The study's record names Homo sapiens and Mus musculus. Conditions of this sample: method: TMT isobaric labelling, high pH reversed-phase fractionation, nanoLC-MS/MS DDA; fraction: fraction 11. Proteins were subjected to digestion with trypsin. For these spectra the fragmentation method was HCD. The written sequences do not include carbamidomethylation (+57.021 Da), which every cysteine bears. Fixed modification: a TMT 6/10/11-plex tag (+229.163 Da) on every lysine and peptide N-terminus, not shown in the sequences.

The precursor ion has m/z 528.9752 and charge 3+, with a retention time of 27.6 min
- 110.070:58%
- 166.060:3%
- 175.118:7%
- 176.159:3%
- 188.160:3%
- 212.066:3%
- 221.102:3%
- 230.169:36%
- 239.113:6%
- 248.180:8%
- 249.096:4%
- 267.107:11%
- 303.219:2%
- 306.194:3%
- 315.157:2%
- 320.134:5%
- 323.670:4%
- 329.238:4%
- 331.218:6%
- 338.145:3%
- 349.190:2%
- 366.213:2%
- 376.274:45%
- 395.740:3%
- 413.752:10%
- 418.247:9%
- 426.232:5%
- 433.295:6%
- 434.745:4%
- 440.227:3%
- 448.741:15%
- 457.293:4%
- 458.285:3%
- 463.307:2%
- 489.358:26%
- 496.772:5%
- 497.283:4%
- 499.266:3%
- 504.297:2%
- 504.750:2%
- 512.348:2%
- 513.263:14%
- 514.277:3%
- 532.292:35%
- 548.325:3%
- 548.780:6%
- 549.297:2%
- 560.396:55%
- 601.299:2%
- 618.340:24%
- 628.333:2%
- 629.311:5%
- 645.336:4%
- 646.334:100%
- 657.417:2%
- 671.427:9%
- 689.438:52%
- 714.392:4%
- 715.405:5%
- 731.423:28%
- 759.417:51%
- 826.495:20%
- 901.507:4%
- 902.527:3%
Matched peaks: y1 (376.274) | y2 (489.358) | y3 (560.396) | y4 (689.438) | y5 (826.495) | y5(2+) (413.752) | b1 (331.218) | b2 (418.247) | b3 (532.292) | b4 (646.334) | b5 (759.417) | b6(2+) (448.741) | b7(2+) (513.263) | b8(2+) (548.780) | y4-H2O (671.427) | b3-H2O (514.277) | b4-NH3 (629.311) | b6-NH3(2+) (440.227) | b7-NH3(2+) (504.750) | a1 (303.219) | a3 (504.297) | a4 (618.340) | a5 (731.423) | internal HE-CO (239.113) | internal HE-H2O (249.096) | internal HE (267.107) | internal HEA-H2O (320.134) | internal HEA (338.145) | imm H (110.070) | cleaved tag (230.169)
Peptide: TSNNIHEAIK (99%)
Theoretical neutral mass: 1583.9037 Da | Precursor error: +0.0 ppm | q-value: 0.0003 | Organism: Mus musculus | Order not fixed by the main ion series: none